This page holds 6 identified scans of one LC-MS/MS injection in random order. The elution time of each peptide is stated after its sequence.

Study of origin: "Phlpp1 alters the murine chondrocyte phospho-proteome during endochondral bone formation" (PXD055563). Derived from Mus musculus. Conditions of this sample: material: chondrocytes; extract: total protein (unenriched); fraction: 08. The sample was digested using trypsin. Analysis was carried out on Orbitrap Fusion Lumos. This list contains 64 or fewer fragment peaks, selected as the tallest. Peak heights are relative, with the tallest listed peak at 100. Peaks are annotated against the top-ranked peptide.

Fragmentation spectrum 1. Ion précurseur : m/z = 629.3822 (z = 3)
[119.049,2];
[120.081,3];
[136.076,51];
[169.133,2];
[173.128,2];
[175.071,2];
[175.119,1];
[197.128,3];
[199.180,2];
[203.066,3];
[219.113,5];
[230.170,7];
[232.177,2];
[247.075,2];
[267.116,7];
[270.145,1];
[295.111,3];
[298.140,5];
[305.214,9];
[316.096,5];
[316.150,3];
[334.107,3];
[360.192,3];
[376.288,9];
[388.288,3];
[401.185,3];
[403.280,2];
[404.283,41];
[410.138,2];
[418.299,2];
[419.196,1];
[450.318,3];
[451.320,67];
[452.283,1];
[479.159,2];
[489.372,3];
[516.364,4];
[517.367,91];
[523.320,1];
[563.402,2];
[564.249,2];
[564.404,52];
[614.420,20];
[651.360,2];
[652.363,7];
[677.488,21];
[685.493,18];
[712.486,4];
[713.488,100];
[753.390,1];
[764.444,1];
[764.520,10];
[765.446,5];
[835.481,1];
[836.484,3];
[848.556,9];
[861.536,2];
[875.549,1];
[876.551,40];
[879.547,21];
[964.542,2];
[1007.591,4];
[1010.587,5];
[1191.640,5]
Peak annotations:
y1 +K[+304.2071]: 451.320
y2 +L: 564.404
y3 +L: 677.488
y4 +S: 764.520
y5 +N[+0.9840]: 879.547
y6 +M: 1010.587
b1 +[+304.2071]-V: 404.283
b2 +L: 517.367
b3 +P: 614.420
b4 +V: 713.488
b5 +Y: 876.551
b6 +M: 1007.591
y5-H2O: 861.536
b8-H2O: 1191.640
a1: 376.288
a2: 489.372
a4: 685.493
a5: 848.556
internal-PV-CO: 169.133
internal-N[+0.9840]S-CO: 175.071
internal-PV: 197.128
internal-N[+0.9840]S: 203.066
internal-MN[+0.9840]: 247.075
internal-YM-CO: 267.116
internal-YM: 295.111
internal-N[+0.9840]SL-H2O: 298.140
internal-MN[+0.9840]S-H2O: 316.096
internal-N[+0.9840]SL: 316.150
internal-MN[+0.9840]S: 334.107
internal-PVY: 360.192
internal-YMN[+0.9840]: 410.138
imm Y: 136.076
intact tag: 305.214
Best match: [+304.2071]-VLPVYMN[+0.9840]SLLK[+304.2071]
P(correct): 99%
Eluted at 112.7 min

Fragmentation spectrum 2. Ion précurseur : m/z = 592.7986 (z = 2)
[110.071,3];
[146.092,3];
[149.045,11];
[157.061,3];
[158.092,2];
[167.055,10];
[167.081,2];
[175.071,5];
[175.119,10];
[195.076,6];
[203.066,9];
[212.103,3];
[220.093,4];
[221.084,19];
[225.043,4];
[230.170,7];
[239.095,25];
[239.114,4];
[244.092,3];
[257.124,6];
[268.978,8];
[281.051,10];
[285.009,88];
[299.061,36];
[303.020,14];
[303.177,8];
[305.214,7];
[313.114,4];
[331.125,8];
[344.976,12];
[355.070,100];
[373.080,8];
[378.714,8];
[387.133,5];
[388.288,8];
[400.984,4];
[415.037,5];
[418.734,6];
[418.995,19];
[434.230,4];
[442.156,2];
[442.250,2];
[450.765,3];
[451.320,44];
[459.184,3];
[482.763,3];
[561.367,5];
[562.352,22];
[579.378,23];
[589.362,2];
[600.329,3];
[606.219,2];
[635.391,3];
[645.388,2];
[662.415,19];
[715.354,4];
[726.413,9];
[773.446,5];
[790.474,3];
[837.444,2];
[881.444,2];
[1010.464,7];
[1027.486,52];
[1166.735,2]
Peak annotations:
y1 +K[+304.2071]: 451.320
y2 +Q: 579.378
y3 +M[+15.9949]: 726.413
b2 +SD: 203.066
b3 +Q: 331.125
b4 +Q: 459.184
b5 +M[+15.9949]: 606.219
y2-H2O: 561.367
y2-NH3: 562.352
y3-CH4SO: 662.415
y4-CH4SO: 790.474
y4-NH3: 837.444
b3-H2O: 313.114
b4-NH3: 442.156
a2: 175.071
intact tag: 305.214
Best match: SDQQM[+15.9949]QK[+304.2071]
P(correct): 99%
Eluted at 15.9 min

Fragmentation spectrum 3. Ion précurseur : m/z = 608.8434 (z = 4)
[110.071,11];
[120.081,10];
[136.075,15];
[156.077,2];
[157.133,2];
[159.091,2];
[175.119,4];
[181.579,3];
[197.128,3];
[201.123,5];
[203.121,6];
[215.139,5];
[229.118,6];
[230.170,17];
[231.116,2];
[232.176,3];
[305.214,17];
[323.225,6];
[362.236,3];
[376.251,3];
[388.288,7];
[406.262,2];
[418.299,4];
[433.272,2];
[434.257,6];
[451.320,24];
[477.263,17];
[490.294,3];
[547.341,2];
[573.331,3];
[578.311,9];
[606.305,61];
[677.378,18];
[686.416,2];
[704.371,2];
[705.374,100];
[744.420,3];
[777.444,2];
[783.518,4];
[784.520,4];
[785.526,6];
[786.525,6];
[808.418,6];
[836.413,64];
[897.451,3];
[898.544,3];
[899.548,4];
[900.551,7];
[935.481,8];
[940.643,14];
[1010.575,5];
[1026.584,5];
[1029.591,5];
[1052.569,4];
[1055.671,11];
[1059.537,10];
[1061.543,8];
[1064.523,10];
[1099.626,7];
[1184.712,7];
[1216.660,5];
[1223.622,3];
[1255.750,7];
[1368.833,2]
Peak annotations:
y1 +K[+304.2071]: 451.320
y3 +GK[+304.2071]: 940.643
y4 +N[+0.9840]: 1055.671
y5 +E: 1184.712
y6 +A: 1255.750
y7 +L: 1368.833
b1 +[+304.2071]-G: 362.236
b2 +D: 477.263
b3 +E: 606.305
b4 +V: 705.374
b5 +M: 836.413
b6 +V: 935.481
b7 +E: 1064.523
a3: 578.311
a4: 677.378
a5: 808.418
internal-EV-CO: 201.123
internal-VM-CO: 203.121
internal-EV: 229.118
internal-VM: 231.116
intact tag: 305.214
Best match: [+304.2071]-GDEVMVELAEN[+0.9840]GK[+304.2071]K[+304.2071]
P(correct): 99%
Eluted at 83.5 min

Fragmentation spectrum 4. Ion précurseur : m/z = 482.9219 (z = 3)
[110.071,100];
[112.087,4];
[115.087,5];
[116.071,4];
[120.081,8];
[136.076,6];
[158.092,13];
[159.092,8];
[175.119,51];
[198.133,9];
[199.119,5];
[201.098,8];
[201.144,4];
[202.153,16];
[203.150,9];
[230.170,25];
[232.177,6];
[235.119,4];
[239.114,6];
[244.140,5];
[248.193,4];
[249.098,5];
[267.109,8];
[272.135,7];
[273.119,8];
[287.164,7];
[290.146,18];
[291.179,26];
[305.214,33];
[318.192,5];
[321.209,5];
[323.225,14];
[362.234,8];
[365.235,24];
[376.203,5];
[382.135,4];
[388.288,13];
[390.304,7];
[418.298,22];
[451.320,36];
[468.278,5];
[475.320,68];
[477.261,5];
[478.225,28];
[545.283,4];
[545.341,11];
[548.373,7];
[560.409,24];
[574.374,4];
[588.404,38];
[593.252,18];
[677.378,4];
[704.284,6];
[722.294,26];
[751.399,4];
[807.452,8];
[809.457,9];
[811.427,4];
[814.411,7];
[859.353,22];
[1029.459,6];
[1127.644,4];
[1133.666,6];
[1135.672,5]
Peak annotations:
y1 +R: 175.119
y2 +N[+0.9840]: 290.146
y4 +ST: 478.225
y5 +D: 593.252
y6 +E: 722.294
y7 +H: 859.353
y9 +GI: 1029.459
b1 +[+304.2071]-L: 418.298
b2 +G: 475.320
b3 +I: 588.404
y1-NH3: 158.092
y2-H2O: 272.135
y2-NH3: 273.119
y6-H2O: 704.284
a1: 390.304
a3: 560.409
internal-HE-CO: 239.114
internal-HE-H2O: 249.098
internal-HE: 267.109
internal-HED: 382.135
imm H: 110.071
imm R-NH3: 112.087
intact tag: 305.214
Best match: [+304.2071]-LGIHEDSTN[+0.9840]R
P(correct): 99%
Eluted at 43.2 min

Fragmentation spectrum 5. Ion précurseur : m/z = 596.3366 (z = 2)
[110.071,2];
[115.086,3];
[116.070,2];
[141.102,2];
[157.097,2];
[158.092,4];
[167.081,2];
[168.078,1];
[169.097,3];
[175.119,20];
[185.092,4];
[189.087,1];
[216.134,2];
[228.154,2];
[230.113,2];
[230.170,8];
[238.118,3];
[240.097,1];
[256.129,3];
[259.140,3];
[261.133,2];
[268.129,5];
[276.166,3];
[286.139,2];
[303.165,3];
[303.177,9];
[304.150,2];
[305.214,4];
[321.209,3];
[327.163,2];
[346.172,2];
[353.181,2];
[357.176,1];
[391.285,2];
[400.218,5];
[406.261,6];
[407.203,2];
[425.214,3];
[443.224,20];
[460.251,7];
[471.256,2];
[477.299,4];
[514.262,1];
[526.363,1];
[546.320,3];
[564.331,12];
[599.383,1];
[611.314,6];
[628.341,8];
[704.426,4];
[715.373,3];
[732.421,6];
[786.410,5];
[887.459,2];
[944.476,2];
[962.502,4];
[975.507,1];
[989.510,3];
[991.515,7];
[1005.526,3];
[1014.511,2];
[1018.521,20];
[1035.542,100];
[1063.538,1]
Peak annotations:
y1 +R: 175.119
y2 +T: 276.166
y4 +PS: 460.251
y6 +PA: 628.341
y7 +S: 715.373
y8 +A: 786.410
b1 +[+304.2071]-T: 406.261
b2 +A: 477.299
b3 +S: 564.331
b5 +PA: 732.421
y1-NH3: 158.092
y2-NH3: 259.140
y3-NH3: 346.172
y4-NH3: 443.224
y5-NH3: 514.262
y6-NH3: 611.314
b3-H2O: 546.320
a5: 704.426
internal-ASP-H2O: 238.118
internal-ASP: 256.129
internal-PST-H2O: 268.129
internal-PST: 286.139
internal-SPAP: 353.181
internal-APST: 357.176
intact tag: 305.214
Best match: [+304.2071]-TASPAPSTR
P(correct): 99%
Eluted at 25.8 min

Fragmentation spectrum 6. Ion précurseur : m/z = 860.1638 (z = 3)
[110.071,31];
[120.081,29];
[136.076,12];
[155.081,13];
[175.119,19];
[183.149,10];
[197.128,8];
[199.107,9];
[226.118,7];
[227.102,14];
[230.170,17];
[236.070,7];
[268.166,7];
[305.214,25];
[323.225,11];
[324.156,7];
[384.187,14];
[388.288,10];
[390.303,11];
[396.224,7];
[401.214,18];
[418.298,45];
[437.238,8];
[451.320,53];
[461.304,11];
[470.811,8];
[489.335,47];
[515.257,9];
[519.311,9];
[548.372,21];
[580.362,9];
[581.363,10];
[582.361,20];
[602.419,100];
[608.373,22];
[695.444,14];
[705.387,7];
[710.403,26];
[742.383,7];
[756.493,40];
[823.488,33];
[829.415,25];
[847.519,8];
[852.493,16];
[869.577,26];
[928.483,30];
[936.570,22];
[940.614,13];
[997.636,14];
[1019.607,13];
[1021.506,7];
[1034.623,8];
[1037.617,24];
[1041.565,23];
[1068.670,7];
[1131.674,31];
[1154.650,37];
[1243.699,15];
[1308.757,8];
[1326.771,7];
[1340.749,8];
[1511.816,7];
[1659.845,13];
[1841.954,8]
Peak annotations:
y1 +K[+304.2071]: 451.320
y2 +M: 582.361
y3 +I: 695.444
y6 +PEI: 1034.623
y7 +P: 1131.674
b1 +[+304.2071]-L: 418.298
b2 +Y: 581.363
b3 +E: 710.403
b4 +L: 823.488
b5 +L: 936.570
b6 +T: 1037.617
b6-H2O: 1019.607
a1: 390.303
internal-PPE: 324.156
internal-IPPE: 437.238
imm H: 110.071
imm Y: 136.076
intact tag: 305.214
Best match: [+304.2071]-LYELLTHC[+57.0215]IPPEIIMK[+304.2071]
P(correct): 90%
Eluted at 122.5 min